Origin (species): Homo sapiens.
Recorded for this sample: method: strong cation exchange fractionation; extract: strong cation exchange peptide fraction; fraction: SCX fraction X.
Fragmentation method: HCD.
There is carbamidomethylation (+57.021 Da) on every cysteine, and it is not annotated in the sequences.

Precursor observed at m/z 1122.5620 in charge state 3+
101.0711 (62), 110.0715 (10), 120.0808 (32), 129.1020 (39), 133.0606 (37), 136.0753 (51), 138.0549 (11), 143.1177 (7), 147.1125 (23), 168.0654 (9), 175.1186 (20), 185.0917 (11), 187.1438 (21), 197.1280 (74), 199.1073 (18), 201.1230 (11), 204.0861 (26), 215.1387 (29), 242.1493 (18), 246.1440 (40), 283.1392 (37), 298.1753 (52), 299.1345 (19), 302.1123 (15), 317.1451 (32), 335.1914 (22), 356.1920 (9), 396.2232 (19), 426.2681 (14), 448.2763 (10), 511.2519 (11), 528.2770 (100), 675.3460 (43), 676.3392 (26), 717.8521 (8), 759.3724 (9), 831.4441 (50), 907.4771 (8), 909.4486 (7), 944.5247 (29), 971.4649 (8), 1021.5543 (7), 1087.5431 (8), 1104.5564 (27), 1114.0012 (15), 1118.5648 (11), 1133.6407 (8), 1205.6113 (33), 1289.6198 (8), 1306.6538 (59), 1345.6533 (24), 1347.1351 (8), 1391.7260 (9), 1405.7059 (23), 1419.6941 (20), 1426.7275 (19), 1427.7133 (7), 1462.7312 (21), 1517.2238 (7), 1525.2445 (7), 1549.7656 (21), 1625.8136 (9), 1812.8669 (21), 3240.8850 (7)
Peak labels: 133.06: y1, 246.14: y2, 528.28: y5, 675.35: y6, 831.44: y7, 944.52: y8, 1104.56: y9, 1205.61: y10, 1306.65: y11, 1405.71: y12, 1462.73: y13, 1549.77: y14, 1525.24: y28^2, 215.14: b2, 1345.65: b25^2, 356.19: y3-H2O, 511.25: y5-NH3, 1087.54: y9-NH3, 1289.62: y11-NH3, 197.13: b2-H2O, 298.18: b3-H2O, 971.46: b19-H2O^2, 187.14: a2, 199.11: internal TP, 201.12: internal VT, 242.15: internal QL, 283.14: internal PGQ, 396.22: internal PGQL, 101.07: immonium Q, 110.07: immonium H, 120.08: immonium F, 136.08: immonium Y
Best hit: LTTPTYGDLNHLVSATMSGVTTCLRFPGQLN picked at isotope +1 (prob. 85%)
Modified residues: only the fixed ones | Chemical formula: C146H234N40O47S2 | Share of listed intensity explained: 68% | Neutral mass: 3364.664 Da (M+1 peak) | Residues the ladder does not order: L1-T2, P4-M17, P27-Q29